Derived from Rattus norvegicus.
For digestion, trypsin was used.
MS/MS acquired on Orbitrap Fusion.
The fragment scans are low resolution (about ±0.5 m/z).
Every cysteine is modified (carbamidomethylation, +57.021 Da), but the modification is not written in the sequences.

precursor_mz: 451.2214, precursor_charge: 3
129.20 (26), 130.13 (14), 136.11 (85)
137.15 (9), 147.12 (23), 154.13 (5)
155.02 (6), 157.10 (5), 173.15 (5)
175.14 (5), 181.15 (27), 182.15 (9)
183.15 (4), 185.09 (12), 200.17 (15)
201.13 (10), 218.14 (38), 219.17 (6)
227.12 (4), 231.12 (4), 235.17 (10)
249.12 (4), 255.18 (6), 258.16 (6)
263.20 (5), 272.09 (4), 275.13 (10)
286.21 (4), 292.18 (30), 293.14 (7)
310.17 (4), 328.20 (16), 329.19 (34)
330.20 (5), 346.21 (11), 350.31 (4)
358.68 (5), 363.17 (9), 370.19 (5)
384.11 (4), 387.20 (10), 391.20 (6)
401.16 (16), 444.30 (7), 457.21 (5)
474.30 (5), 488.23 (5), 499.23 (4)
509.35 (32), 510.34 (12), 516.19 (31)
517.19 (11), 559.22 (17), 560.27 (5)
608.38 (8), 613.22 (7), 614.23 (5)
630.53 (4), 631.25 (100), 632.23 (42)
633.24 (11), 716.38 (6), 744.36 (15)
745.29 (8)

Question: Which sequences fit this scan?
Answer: DDREDLVYQAK, probability 0.99

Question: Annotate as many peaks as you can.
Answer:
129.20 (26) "y1-H2O", 130.13 (14) "unassigned", 136.11 (85) "Imm-Y"
137.15 (9) "unassigned", 147.12 (23) "y1", 154.13 (5) "unassigned"
155.02 (6) "unassigned", 157.10 (5) "unassigned", 173.15 (5) "unassigned"
175.14 (5) "unassigned", 181.15 (27) "unassigned", 182.15 (9) "unassigned"
183.15 (4) "unassigned", 185.09 (12) "unassigned", 200.17 (15) "y2-H2O"
201.13 (10) "unassigned", 218.14 (38) "y2", 219.17 (6) "unassigned"
227.12 (4) "unassigned", 231.12 (4) "b2", 235.17 (10) "unassigned"
249.12 (4) "unassigned", 255.18 (6) "y4^2", 258.16 (6) "unassigned"
263.20 (5) "unassigned", 272.09 (4) "unassigned", 275.13 (10) "unassigned"
286.21 (4) "unassigned", 292.18 (30) "unassigned", 293.14 (7) "unassigned"
310.17 (4) "unassigned", 328.20 (16) "y3-H2O", 329.19 (34) "y3-NH3"
330.20 (5) "unassigned", 346.21 (11) "y3", 350.31 (4) "unassigned"
358.68 (5) "unassigned", 363.17 (9) "unassigned", 370.19 (5) "b3-NH3"
384.11 (4) "unassigned", 387.20 (10) "b3", 391.20 (6) "unassigned"
401.16 (16) "unassigned", 444.30 (7) "unassigned", 457.21 (5) "unassigned"
474.30 (5) "unassigned", 488.23 (5) "unassigned", 499.23 (4) "b4-NH3"
509.35 (32) "y4", 510.34 (12) "y4 13C", 516.19 (31) "b4"
517.19 (11) "b4 13C", 559.22 (17) "b9-NH3^2 or b9-H2O^2", 560.27 (5) "unassigned"
608.38 (8) "y5", 613.22 (7) "b5-H2O", 614.23 (5) "unassigned"
630.53 (4) "unassigned", 631.25 (100) "b5", 632.23 (42) "b5 13C"
633.24 (11) "unassigned", 716.38 (6) "unassigned", 744.36 (15) "b6"
745.29 (8) "b6 13C"

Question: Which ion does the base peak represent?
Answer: The identity of the m/z 631.25 peak is b5: the first 5 residues (DDRED), charge 1+.